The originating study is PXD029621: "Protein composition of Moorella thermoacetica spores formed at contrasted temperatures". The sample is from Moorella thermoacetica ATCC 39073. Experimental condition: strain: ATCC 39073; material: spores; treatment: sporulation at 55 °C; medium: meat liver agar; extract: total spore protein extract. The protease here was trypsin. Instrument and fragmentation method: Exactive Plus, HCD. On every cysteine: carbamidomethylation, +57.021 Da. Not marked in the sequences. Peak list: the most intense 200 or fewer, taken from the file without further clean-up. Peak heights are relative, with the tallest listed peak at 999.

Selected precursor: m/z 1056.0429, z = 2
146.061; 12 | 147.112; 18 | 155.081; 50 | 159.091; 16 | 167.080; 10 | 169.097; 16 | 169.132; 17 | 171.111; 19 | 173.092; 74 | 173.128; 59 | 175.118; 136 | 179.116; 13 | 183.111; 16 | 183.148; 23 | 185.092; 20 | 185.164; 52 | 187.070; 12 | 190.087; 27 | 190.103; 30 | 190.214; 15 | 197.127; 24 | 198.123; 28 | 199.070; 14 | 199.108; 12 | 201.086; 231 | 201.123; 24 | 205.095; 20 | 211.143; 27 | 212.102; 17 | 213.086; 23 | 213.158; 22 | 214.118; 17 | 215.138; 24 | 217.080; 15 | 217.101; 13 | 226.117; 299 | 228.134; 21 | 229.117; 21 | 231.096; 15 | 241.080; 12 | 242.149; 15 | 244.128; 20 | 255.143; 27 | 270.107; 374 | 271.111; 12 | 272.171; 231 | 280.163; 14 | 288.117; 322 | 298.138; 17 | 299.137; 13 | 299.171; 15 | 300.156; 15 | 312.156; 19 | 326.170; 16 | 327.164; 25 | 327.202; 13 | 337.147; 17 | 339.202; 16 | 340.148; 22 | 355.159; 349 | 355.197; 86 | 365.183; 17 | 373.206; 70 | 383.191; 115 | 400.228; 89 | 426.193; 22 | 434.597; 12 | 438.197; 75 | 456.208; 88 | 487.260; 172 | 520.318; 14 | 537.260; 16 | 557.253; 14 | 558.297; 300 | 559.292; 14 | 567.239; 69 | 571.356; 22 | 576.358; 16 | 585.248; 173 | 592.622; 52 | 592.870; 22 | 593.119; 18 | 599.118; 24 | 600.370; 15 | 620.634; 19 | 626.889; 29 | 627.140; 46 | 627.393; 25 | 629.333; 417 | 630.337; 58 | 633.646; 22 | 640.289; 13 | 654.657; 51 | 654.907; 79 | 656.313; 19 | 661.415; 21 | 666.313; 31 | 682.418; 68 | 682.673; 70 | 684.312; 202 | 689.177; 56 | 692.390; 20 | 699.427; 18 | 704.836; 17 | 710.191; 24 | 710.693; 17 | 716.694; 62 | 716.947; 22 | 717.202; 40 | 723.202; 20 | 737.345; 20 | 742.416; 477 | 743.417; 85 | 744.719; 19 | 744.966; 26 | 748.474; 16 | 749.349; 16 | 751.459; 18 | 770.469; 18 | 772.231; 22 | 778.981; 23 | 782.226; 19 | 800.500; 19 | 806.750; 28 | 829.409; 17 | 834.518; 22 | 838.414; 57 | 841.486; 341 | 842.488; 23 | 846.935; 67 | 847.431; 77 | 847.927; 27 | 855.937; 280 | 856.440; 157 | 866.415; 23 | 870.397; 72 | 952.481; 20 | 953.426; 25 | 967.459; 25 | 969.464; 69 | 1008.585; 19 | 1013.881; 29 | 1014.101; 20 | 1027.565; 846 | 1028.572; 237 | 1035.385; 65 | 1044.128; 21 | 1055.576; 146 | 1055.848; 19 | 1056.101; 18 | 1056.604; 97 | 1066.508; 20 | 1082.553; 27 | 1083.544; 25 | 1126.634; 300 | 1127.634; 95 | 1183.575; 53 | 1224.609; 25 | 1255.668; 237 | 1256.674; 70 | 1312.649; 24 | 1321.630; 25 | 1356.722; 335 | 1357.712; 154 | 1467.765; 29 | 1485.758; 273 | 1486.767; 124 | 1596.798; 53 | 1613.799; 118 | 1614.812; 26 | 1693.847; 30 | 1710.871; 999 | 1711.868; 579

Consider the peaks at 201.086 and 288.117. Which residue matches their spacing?
A gap of 87.031 fits serine (S), residue mass 87.032.

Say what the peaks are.
| m/z | ion |
|---|---|
| 159.09 | imm W |
| 173.09 | a2 |
| 173.13 | int. SL-CO |
| 175.12 | y1 |
| 183.11 | int. SL-H2O |
| 183.15 | int. LP-CO |
| 185.16 | int. VL-CO |
| 198.12 | int. PQ-CO |
| 199.07 | int. ES-H2O |
| 201.09 | b2 |
| 201.12 | int. SL |
| 211.14 | int. LP |
| 213.09 | int. ET-H2O |
| 213.16 | int. VL |
| 217.08 | int. ES |
| 226.12 | int. PQ |
| 229.12 | int. EV |
| 231.10 | int. ET |
| 255.14 | y2-NH3 |
| 270.11 | b3-H2O |
| 271.11 | b3-H2O M+1 |
| 272.17 | y2 |
| 288.12 | b3 |
| 337.15 | int. PQE-H2O |
| 339.20 | int. LPQ |
| 355.16 | int. PQE |
| 383.19 | b4-H2O |
| 400.23 | y3 |
| 456.21 | int. PQET |
| 487.26 | y4 |
| 558.30 | y5 |
| 585.25 | int. PQETE |
| 629.33 | y6 |
| 630.34 | y6 M+1 |
| 684.31 | int. PQETEV |
| 737.35 | b7-H2O |
| 742.42 | y7 |
| 743.42 | y7 M+1 |
| 841.49 | y8 |
| 842.49 | y8 M+1 |
| 846.94 | y15-H2O++ |
| 847.43 | y15-NH3++ |
| 847.93 | y15-NH3++ M+1 |
| 855.94 | y15++ |
| 856.44 | y15++ M+1 |
| 1027.57 | y9 |
| 1028.57 | y9 M+1 |
| 1066.51 | b10-H2O |
| 1126.63 | y10 |
| 1127.63 | y10 M+1 |
| 1255.67 | y11 |
| 1256.67 | y11 M+1 |
| 1356.72 | y12 |
| 1485.76 | y13 |
| 1486.77 | y13 M+1 |
| 1596.80 | y14-NH3 |
| 1693.85 | b16-H2O |
| 1710.87 | y15 |
| 1711.87 | y15 M+1 |

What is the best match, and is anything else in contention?
AESLPQETEVWVLAASQPR (prob. 99%)